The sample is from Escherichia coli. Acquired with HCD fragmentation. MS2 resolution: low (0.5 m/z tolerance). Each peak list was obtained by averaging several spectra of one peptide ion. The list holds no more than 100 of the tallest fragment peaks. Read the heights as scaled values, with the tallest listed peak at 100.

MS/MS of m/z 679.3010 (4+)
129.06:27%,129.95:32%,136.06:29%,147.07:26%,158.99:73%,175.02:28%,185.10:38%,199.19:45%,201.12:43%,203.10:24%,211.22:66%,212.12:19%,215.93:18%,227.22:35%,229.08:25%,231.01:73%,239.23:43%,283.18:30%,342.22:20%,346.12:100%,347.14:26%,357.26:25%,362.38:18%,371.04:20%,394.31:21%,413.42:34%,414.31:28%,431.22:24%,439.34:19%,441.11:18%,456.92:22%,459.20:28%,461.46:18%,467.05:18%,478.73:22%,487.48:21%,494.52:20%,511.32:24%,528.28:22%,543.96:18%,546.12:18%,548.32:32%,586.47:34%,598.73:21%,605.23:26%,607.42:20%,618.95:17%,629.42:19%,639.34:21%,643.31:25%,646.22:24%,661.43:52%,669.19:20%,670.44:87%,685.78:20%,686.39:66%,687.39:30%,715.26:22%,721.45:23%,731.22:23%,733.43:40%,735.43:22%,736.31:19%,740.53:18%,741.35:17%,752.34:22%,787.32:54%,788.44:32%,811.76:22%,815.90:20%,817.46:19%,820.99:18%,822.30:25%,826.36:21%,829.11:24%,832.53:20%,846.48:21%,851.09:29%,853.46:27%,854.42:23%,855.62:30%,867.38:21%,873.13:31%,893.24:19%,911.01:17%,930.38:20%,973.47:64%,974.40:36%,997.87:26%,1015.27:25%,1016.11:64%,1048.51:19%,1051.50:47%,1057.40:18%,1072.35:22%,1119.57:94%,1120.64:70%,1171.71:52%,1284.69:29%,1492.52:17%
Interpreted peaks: y(1) +R (175.02), y(3) +HT (413.42), y(4) +D (528.28), y(5) +T (629.42), y(6) +G (686.39), y(7) +T (787.32), y(7)²⁺ (394.31), y(8) +W (973.47), y(8)²⁺ (487.48), y(10) +PT (1171.71), y(10)²⁺ (586.47), y(13) +GC[+45.9877]D (1492.52), y(15)²⁺ +DH (873.13), y(19)²⁺ (1072.35), y(23)³⁺ (867.38), b(2) +DD (231.01), b(3) +D (346.12), b(4) +I (459.20), b(15)²⁺ (820.99), y(4)-NH3 (511.32), b(4)-H2O (441.11), a(2) (203.10), a(4) (431.22), y(19)³⁺ or b(13)²⁺ (715.26), b(18)²⁺ or y(18)²⁺ (1015.27), imm(W) (158.99), y(6) 13C (687.39), y(7) 13C (788.44), y(8) 13C (974.40)
Putative peptide: DDDILILTADHGC[+45.9877]DPTWTGTDHTR
ID confidence: very high, 99%
Formula: C113H172N32O42S2
Calculated monoisotopic mass: 2713.1748 Da
Source protein: Phosphopentomutase (deoB, P0A6K6)
Location: 338-361